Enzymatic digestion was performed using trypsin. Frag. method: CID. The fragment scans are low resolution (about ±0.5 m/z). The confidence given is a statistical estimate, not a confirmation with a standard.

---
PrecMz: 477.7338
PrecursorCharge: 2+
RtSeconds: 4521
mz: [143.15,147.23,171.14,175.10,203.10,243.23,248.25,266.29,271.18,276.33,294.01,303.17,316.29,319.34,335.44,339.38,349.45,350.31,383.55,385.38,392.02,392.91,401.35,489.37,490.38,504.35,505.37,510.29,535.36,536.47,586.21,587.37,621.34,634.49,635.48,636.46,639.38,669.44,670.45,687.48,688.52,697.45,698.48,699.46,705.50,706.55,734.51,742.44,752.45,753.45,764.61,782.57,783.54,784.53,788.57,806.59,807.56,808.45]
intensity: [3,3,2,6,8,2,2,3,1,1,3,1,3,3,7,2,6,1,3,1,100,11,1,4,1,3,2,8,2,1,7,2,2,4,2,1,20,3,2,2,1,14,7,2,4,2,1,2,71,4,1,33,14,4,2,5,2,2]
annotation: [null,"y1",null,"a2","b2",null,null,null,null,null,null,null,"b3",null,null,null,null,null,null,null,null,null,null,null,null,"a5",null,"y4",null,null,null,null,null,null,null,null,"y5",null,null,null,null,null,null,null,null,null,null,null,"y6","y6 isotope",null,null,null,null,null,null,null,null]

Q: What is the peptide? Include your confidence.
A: AMLESFEK
Reliability: highly likely

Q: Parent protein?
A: TIGR03545 family protein (Bd2946, Q6MJ40, Bdellovibrio bacteriovorus), residues 194 to 201.

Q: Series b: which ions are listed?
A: b2 and b3.

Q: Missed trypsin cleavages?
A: Count: 0.